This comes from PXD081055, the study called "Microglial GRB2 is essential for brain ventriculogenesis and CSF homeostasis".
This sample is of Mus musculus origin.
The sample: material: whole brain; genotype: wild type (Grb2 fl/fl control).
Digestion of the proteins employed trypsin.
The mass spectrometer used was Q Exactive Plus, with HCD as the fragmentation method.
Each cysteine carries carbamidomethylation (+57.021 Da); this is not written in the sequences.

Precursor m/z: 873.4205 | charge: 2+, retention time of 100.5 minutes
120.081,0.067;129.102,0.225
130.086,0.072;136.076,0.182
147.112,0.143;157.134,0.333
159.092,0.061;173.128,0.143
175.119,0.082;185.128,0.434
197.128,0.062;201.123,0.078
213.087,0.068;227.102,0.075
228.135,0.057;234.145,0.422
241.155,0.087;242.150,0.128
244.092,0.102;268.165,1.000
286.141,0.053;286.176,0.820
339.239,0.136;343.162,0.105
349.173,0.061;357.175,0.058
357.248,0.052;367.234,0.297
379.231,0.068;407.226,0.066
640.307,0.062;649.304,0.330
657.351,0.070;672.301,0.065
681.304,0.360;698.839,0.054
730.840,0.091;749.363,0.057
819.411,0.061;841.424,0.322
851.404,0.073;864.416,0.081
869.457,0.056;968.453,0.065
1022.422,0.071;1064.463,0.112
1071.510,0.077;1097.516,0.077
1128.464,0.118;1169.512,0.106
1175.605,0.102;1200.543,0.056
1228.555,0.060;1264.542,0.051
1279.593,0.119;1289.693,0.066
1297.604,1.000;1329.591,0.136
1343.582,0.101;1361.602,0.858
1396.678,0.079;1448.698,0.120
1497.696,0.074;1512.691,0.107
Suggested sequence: ALTVPELTQQM[+15.9949]FDSK plus a sodium ion in place of a proton (+21.982 Da), site not determined
Estimated probability: 0.90
Other candidates: none
Measured neutral mass: 1744.826 Da
Interpreted peaks: 120.08 = imm. F, 129.10 = y1-H2O, 130.09 = y1-NH3, 147.11 = y1, 157.13 = a2, 173.13 = internal TV-CO, 185.13 = b2, 197.13 = internal VP, 201.12 = internal TV, 234.15 = y2, 268.17 = b3-H2O, 286.18 = b3, 349.17 = y3, 367.23 = b4-H2O, 649.30 = y11-CH4SO^2, 672.30 = y11-H2O^2, 681.30 = y11^2, 698.84 = y12-CH4SO^2, 730.84 = y12^2, 841.42 = p-CH4SO^2, 864.42 = p-H2O^2, 1200.54 = y10-CH4SO, 1264.54 = y10, 1297.60 = y11-CH4SO, 1343.58 = y11-H2O, 1361.60 = y11, 1396.68 = y12-CH4SO, 1448.70 = b13-CH4SO, 1512.69 = b13